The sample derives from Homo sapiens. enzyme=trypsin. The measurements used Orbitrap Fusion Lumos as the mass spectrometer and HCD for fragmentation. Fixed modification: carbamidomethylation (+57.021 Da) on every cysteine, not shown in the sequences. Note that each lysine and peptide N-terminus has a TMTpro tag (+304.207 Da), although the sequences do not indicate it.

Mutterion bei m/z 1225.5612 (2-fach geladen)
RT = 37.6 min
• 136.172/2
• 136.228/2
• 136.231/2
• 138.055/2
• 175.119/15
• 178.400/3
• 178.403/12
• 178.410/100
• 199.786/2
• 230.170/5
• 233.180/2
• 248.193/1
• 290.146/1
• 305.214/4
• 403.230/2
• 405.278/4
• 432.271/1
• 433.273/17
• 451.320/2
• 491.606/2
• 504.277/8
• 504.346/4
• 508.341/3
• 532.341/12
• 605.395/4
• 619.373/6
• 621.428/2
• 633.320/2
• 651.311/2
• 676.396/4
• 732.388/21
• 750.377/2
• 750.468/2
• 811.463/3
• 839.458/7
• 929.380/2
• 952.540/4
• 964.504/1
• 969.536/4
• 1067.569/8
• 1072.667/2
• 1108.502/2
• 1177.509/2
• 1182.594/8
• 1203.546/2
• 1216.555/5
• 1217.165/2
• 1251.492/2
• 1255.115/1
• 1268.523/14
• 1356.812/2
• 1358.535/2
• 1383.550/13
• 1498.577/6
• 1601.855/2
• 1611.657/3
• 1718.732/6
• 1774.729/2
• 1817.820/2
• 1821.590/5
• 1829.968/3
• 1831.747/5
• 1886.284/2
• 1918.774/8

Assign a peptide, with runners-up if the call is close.
QVSGYLDDCTCDVETIDR
Probability: 0.99

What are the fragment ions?
y(1) +R = 175.119 | y(2) +D = 290.146 | y(3) +I = 403.230 | y(4) +T = 504.277 | y(5) +E = 633.320 | y(6) +V = 732.388 | y(9) +TCD = 1108.502 | y(10) +C = 1268.523 | y(11) +D = 1383.550 | y(12) +D = 1498.577 | y(13) +L = 1611.657 | y(14) +Y = 1774.729 | y(15) +G = 1831.747 | y(16) +S = 1918.774 | b(1) +Q = 433.273 | b(2) +V = 532.341 | b(3) +S = 619.373 | b(4) +G = 676.396 | b(5) +Y = 839.458 | b(6) +L = 952.540 | b(7) +D = 1067.569 | b(8) +D = 1182.594 | b(12) = 1718.732 | y(10)-NH3 = 1251.492 | a(1) = 405.278 | a(2) = 504.346 | a(5) = 811.463 | parent-H2O++ = 1216.555 | intact tag = 305.214

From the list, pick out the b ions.
b1, b2, b3, b4, b5, b6, b7, b8 and b12.

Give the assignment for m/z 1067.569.
m/z 1067.569 corresponds to b(7), i.e. the first 7 residues (QVSGYLD), charge 1+.

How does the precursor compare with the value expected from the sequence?
Expected m/z 1225.5604; deviation +0.7 ppm.